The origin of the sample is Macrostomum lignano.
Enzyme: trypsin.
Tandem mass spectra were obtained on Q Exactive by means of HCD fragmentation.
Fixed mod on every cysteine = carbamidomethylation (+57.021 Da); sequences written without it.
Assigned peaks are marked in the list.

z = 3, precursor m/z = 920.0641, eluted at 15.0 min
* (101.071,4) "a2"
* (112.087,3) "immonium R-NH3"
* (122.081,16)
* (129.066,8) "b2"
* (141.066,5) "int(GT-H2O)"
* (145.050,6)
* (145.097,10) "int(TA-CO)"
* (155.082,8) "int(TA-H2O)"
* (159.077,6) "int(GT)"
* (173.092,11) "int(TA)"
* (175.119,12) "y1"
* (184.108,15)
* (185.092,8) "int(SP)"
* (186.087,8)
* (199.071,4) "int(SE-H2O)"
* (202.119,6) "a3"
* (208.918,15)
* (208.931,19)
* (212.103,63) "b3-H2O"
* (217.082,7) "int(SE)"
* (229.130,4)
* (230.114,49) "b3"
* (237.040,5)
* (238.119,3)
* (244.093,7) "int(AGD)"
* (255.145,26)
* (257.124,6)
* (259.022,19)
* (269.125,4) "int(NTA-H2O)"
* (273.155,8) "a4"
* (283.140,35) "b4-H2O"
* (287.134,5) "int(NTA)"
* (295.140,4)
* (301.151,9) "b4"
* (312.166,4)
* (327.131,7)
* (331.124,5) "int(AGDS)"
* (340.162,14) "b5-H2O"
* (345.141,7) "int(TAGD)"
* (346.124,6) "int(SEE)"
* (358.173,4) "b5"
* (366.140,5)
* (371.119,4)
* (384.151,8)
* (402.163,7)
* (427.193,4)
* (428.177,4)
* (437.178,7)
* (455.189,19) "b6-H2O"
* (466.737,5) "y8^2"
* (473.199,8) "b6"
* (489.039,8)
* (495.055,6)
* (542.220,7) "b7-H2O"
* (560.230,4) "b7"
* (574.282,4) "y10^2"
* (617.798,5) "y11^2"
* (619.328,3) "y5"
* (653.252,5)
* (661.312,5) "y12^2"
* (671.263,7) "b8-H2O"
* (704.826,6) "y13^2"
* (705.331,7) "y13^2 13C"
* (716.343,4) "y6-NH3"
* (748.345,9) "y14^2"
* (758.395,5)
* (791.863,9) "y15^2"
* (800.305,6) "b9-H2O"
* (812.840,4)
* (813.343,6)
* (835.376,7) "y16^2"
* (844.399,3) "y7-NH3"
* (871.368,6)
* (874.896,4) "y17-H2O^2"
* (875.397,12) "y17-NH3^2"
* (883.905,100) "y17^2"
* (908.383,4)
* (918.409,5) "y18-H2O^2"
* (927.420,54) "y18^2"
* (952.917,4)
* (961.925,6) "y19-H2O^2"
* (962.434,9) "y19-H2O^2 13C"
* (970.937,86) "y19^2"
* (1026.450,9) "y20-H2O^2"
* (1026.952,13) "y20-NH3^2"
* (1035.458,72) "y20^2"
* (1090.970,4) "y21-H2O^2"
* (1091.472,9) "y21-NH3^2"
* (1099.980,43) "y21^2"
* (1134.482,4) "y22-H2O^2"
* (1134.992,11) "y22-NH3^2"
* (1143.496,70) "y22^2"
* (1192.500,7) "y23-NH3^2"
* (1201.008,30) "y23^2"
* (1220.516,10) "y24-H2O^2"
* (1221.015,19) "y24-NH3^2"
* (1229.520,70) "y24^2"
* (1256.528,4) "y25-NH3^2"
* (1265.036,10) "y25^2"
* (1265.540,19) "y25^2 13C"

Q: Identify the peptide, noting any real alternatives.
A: AGTAGDSEESSPSSSSSSNTAQNSSNRR
Match probability: 99%

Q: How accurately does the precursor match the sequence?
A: The theoretical value, m/z 920.0629, yields a relative error of +1.3 ppm.

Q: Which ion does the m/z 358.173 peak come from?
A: The peak at m/z 358.173 comes from b5, that is, the first 5 residues (AGTAG), charge 1+.

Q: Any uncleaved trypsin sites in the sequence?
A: 1, after R27.